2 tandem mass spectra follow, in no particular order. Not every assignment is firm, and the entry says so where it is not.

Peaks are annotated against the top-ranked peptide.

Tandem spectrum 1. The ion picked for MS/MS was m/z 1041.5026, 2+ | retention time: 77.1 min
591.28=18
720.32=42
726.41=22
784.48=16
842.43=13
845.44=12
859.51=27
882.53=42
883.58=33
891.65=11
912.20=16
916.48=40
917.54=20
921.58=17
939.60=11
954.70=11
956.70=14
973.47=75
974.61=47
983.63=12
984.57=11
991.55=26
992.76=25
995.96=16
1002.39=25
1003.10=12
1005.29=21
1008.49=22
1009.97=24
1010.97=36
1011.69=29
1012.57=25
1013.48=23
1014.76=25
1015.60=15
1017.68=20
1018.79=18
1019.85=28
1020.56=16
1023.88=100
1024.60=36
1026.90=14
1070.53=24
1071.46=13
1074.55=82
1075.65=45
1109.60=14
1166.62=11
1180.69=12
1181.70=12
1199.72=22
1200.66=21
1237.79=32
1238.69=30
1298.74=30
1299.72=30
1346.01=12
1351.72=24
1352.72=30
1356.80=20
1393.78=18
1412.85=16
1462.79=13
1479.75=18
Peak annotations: 726.41 is y6, 882.53 is y8 +GV, 983.63 is y9 +T, 1070.53 is y10 +S, 1199.72 is y11 +E, 1298.74 is y12 +V, 784.48 is b7, 1356.80 is b13, 1181.70 is y11-18, 1393.78 is y13-18, 1071.46 is y10 isotope, 1299.72 is y12 isotope
ID: DTGAYYIVESTGVFTTTEK, probability 0.75; else other, probability 0.25

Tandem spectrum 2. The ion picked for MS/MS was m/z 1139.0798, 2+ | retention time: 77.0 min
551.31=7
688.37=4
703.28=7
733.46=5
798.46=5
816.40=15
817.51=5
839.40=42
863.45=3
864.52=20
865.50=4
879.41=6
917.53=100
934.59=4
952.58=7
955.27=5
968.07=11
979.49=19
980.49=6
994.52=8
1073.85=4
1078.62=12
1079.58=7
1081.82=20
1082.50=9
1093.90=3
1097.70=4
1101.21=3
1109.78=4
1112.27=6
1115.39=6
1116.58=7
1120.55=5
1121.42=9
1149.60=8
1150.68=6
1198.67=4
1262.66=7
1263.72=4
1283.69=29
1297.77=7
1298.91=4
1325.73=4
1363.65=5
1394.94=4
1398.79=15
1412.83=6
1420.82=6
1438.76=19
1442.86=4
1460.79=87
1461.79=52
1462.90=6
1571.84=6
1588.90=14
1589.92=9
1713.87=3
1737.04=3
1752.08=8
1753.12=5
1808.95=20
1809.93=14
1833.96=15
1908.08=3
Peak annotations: 733.46 is y6, 864.52 is y7 +M, 979.49 is y8 +D, 1078.62 is y9 +V, 1149.60 is y10 +A, 1262.66 is y11 +L, 1363.65 is y12 +T, 1460.79 is y13 +P, 1588.90 is y14 +Q, 1808.95 is y16 +GY, 1908.08 is y17 +V, 1082.50 is y20^2 +PSA, 688.37 is b7, 816.40 is b8 +Q, 1198.67 is b12, 1297.77 is b13 +V, 1412.83 is b14 +D, 1713.87 is b17 +MGL, 1442.86 is y13-18, 1571.84 is y14-17, 798.46 is b8-18, 1109.78 is b11-18, 1394.94 is b14-18, 817.51 is b8 isotope, 865.50 is y7 isotope, 980.49 is y8 isotope, 1079.58 is y9 isotope, 1150.68 is y10 isotope, 1263.72 is y11 isotope, 1298.91 is b13 isotope, 1461.79 is y13 isotope, 1589.92 is y14 isotope, 1809.93 is y16 isotope
ID: IPSAVGYQPTLAVDMGLMQER as its M+1 isotope, probability 0.99
Molecular formula: C99H162N26O31S2

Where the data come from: Digestion protease: trypsin. Note that the data were acquired on LTQ Orbitrap Elite with CID fragmentation. Expect fragment mass errors of up to 0.5 m/z.